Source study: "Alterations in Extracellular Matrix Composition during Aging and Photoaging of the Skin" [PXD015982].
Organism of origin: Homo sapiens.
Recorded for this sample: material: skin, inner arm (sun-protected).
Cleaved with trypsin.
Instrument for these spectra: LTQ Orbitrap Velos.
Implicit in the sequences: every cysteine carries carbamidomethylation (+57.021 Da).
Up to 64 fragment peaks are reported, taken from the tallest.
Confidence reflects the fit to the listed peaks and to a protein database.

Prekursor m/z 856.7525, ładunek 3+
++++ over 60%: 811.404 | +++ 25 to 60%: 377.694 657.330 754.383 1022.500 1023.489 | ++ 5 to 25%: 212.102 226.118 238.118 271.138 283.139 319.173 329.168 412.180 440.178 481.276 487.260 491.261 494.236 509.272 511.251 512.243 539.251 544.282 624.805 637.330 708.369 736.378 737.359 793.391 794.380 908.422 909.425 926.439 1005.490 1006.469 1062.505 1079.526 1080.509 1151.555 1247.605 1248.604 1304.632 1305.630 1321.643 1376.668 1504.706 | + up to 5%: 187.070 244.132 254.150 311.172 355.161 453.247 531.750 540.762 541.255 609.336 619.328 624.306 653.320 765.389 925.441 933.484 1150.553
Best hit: (+43.01)-PKGGCPKAPQQEELPLSSDMVEK
P(correct): 35%
Not ruled out: none of these, probability 65%
Observed mass: 2567.236 Da
Peaks accounted for: 908.422 = y8; 1005.490 = y9; 1247.605 = y11; 624.306 = y11²⁺; 1376.668 = y12; 1504.706 = y13; 1150.553 = y21²⁺; 1321.643 = b12; 494.236 = y9-H2O²⁺; 1023.489 = b19-NH3²⁺; 624.805 = y11²⁺ iso1; 909.425 = y8 iso1